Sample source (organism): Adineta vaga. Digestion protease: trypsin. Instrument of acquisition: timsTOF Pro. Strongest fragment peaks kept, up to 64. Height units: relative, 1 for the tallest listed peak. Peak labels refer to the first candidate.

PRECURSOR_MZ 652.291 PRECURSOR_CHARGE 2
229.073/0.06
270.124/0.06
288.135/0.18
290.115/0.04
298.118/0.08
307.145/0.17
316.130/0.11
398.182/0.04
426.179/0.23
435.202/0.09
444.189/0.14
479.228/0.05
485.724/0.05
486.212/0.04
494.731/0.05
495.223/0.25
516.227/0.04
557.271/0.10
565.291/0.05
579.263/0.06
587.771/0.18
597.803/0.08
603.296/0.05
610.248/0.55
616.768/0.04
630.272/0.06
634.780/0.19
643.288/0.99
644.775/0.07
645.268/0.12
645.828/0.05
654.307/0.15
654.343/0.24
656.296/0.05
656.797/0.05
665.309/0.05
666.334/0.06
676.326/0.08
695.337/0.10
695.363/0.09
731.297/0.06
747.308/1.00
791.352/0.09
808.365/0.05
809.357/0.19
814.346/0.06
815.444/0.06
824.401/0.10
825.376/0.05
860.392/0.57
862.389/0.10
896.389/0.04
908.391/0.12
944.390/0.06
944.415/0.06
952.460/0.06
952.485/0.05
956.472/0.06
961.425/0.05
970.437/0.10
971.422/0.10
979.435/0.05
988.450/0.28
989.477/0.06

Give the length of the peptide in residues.
Residue count: 10.

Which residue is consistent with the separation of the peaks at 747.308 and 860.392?
A difference of 113.084 is observed; it matches leucine or isoleucine (L/I), residue mass 113.084.

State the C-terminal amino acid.
It is lysine (K).

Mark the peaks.
307.145 (y2); 495.223 (y4); 610.248 (y5); 747.308 (y6); 860.392 (y7); 988.450 (y8); 494.731 (y8^2); 587.771 (y9^2); 316.130 (b2); 444.189 (b3); 557.271 (b4); 809.357 (b6); 896.389 (b7); 290.115 (y2-NH3); 970.437 (y8-H2O); 971.422 (y8-NH3); 485.724 (y8-H2O^2); 486.212 (y8-NH3^2); 298.118 (b2-H2O); 426.179 (b3-H2O); 676.326 (b5-H2O); 791.352 (b6-H2O); 288.135 (a2); 643.288 (prec-H2O^2); 565.291 (int WQLH)

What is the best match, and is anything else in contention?
1. EWQLHDSTC[+57.0215]K (confidence 99%)

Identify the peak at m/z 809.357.
m/z 809.357 is b6: the first 6 residues (EWQLHD), charge 1+.

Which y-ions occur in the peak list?
y2, y4, y5, y6, y7, y8 and y9.

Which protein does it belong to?
Rab-GAP TBC domain-containing protein (XAT740_LOCUS42127, A0A815W919, Adineta ricciae), residues 526 to 535 (other genes whose proteins hold it: 8).

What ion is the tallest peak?
The signal at m/z 747.308 is annotated y6: the last 6 residues (HDSTCK), charge 1+.